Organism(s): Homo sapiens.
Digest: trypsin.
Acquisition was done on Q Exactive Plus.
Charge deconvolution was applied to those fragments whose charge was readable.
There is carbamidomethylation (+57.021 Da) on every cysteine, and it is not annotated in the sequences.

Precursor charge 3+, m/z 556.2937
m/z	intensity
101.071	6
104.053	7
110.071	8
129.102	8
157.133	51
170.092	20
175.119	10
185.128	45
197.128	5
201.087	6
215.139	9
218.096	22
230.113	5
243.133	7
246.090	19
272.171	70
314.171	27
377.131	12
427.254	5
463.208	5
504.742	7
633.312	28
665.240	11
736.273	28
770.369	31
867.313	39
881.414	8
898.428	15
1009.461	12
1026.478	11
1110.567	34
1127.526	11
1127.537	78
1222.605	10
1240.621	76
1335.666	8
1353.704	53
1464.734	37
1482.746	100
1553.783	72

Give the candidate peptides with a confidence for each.
LAELLTQQHGLQCR
Est. probability: 0.99

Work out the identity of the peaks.
Q immonium 101.07, H immonium 110.07, a2+ 157.13, y1+ 175.12, b2+ 185.13, internal LT-H2O 197.13, internal AE 201.09, internal LT 215.14, internal TQ 230.11, internal EL 243.13, b3+ 314.17, b4+ 427.25, y3+ 463.21, y5+ 633.31, y6+ 770.37, y7+ 898.43, y8-NH3+ 1009.46, y9+ 1127.54, y10-H2O+ 1222.61, y10+ 1240.62, y11+ 1353.70, y12-H2O+ 1464.73, y12+ 1482.75, y13+ 1553.78

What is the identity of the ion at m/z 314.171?
The annotation at m/z 314.171 is b3+, which stands for the first 3 residues (LAE), charge 1+.

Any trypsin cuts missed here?
Missed cleavages: none.

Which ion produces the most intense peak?
What appears at m/z 1482.746 is y12+, namely the last 12 residues (ELLTQQHGLQCR), charge 1+.